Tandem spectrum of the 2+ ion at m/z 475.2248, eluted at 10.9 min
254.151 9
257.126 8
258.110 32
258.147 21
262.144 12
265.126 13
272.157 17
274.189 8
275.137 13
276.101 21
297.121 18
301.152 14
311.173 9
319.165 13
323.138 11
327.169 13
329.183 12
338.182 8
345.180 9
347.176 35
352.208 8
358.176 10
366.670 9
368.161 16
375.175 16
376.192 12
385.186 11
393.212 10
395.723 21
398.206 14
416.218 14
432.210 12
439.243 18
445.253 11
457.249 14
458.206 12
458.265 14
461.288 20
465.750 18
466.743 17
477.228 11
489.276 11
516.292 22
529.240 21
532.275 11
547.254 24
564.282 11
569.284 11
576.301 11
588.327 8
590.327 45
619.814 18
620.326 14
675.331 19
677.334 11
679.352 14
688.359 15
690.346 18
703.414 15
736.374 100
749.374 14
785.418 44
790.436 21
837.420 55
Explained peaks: 257.126 y3-18; 258.110 y3-17; 275.137 y3; 276.101 b3; 347.176 a4; 375.175 b4; 385.186 y4-18; 458.206 b5-18; 529.240 b6-18; 547.254 b6
Shortlist:
  MSGVTAQGQA	more likely than not, 70%
Measured neutral mass: 948.435 Da

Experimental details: The sample analysed here came from Myxococcus xanthus. Experimental condition: material: cells; treatment: biotin 100 µM and cephalexin 35 µg/ml; time: 4 h; medium: 1% CTT liquid medium; extract: streptavidin enrichment of biotinylated proteins, on-bead tryptic digest. Proteins were proteolysed with trypsin. The peptide ions were fragmented by HCD; the mass spectrometer was Orbitrap Exploris 480.